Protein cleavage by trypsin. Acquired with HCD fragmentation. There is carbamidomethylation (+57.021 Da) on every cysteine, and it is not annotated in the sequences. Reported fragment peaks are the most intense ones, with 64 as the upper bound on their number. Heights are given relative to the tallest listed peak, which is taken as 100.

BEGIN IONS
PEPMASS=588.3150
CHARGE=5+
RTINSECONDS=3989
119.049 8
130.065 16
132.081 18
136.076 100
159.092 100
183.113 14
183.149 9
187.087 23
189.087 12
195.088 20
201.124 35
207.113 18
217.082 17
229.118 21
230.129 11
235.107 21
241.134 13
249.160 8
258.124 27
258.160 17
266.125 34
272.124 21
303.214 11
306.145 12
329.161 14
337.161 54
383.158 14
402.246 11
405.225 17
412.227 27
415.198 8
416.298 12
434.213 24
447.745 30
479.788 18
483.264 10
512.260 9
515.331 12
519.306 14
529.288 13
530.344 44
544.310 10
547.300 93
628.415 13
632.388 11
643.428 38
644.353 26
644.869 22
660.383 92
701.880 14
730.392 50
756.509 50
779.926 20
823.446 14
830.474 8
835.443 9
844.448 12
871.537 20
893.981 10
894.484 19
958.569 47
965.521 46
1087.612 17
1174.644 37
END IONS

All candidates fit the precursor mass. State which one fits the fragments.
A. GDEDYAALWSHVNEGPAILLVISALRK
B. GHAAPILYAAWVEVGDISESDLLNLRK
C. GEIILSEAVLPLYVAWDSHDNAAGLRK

B

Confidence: 99%
Fragment ions: 136.076: immonium Y, 159.092: immonium W, 183.113: internal IS-H2O, 189.087: internal SE-CO, 195.088: b2, 201.124: internal IS, 207.113: internal YA-CO, 217.082: internal SE, 229.118: internal VE, 230.129: internal AW-CO, 235.107: internal YA, 258.124: internal AW, 266.125: b3, 272.124: internal VGD, 303.214: y2, 306.145: internal YAA, 329.161: internal AAW, 337.161: b4, 412.227: b8²⁺, 415.198: internal WVE, 416.298: y3, 434.213: b5, 447.745: b9²⁺, 479.788: y8²⁺, 483.264: b10²⁺, 519.306: a6, 529.288: b6-H2O, 530.344: y4, 544.310: y9²⁺, 547.300: b6, 632.388: a7, 643.428: y5, 660.383: b7, 701.880: y12²⁺, 730.392: y13²⁺, 756.509: y6, 779.926: y14²⁺, 823.446: b8, 844.448: y15²⁺, 871.537: y7, 893.981: y16²⁺, 894.484: b9, 958.569: y8, 965.521: b10, 1087.612: y9, 1174.644: y10